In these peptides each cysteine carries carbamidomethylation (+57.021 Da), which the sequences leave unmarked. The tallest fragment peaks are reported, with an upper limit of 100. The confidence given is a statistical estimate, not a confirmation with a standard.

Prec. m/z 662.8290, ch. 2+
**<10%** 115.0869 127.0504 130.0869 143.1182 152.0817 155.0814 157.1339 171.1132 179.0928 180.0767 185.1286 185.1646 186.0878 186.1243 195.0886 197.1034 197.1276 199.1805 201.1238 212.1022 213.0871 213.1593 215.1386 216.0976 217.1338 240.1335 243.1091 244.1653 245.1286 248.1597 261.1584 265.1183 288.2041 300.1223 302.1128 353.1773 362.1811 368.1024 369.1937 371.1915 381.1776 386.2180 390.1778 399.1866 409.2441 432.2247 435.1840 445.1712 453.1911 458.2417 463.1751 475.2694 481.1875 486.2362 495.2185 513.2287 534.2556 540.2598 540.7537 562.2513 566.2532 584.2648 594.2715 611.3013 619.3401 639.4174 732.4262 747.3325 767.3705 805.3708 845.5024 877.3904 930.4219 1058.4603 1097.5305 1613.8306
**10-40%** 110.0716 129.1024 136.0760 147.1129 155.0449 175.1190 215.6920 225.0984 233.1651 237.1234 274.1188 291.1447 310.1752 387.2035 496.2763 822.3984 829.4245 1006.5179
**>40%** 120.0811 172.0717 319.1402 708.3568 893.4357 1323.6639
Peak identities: y(8) (893.4357), b(2) (172.0717), b(3) (319.1402), Imm-F (120.0811), y(6) (708.3568), y(7) (822.3984), y(9) (1006.5179), y(1)-H2O (129.1024), Imm-Y (136.0760), int FI-CO (233.1651), y(2) (310.1752), y(4) (496.2763), y(1) (147.1129), a(3) (291.1447), b(2)-NH3 (155.0449), y(1)-NH3 (130.0869), int NP (212.1022), int FI (261.1584), int PDSVY (562.2513), y(3) (409.2441), int IA-CO (157.1339), int PD (213.0871), int PDSV (399.1866), y(5)-NH3 (594.2715), b(4) (432.2247), b(3)-NH3 (302.1128), y(7)-NH3 (805.3708), int AN (186.0878), b(5)-NH3 (486.2362), y(5) (611.3013), int IA (185.1286)
First choice: GNFIANPDSVYK (prob. 99%)
Molecular formula: C60H89N15O19
Explained intensity: 57%
Bond coverage: 10 of 11
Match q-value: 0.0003
Organism: Brachypodium distachyon

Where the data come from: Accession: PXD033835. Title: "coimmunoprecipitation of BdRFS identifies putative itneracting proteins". Organism of origin: Brachypodium distachyon. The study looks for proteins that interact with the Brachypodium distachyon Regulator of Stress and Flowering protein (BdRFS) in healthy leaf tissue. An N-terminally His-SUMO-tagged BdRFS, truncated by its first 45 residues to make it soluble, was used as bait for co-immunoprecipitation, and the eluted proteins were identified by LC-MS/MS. Sample details: material: leaf; health: healthy; extract: co-immunoprecipitation eluate, in-gel trypsin digest. Digested with trypsin. Instrument: Q Exactive HF. Multiply charged fragments may be listed at their singly charged m/z, since the data were charge-deconvoluted.